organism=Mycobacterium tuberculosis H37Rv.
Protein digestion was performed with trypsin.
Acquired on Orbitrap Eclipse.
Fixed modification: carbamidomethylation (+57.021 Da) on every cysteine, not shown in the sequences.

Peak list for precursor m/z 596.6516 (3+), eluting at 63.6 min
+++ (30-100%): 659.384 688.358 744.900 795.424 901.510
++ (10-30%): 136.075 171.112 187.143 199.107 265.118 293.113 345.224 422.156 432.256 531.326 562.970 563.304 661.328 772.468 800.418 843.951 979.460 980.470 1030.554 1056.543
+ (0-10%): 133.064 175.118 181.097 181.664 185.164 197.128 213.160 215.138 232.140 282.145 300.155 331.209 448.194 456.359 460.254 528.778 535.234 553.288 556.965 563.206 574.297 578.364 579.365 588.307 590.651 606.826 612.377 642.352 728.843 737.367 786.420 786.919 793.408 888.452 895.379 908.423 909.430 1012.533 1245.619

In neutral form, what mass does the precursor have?
Take the m/z, subtract 1.00728, multiply what remains by 3, and you get 1786.933 Da.

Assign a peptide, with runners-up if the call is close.
TPTLYRPAGGLSNDAVR [99%]

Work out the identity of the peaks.
immonium Y (136.075) | a2+ (171.112) | y1+ (175.118) | b2-H2O+ (181.097) | internal TL-CO (187.143) | internal TL-H2O (197.128) | b2+ (199.107) | internal TL (215.138) | b3-H2O+ (282.145) | b3+ (300.155) | y3+ (345.224) | y4+ (460.254) | y11++ (528.778) | y16+++ (562.970) | y16+++ M+1 (563.304) | y5+ (574.297) | prec-H2O+++ (590.651) | y12++ (606.826) | y6+ (661.328) | y13++ (688.358) | y14++ (744.900) | y15-H2O++ (786.420) | y15-H2O++ M+1 (786.919) | y15++ (795.424) | y16++ (843.951) | y9+ (888.452) | y11+ (1056.543)
Likely also present: YEELQVTVGR [z=2] - y2+ (232.140) | b2+ (293.113) | y3+ (331.209) | b3+ (422.156) | y4+ (432.256) | y5+ (531.326) | y6+ (659.384) | y7+ (772.468) | y8+ (901.510) | y9+ (1030.554)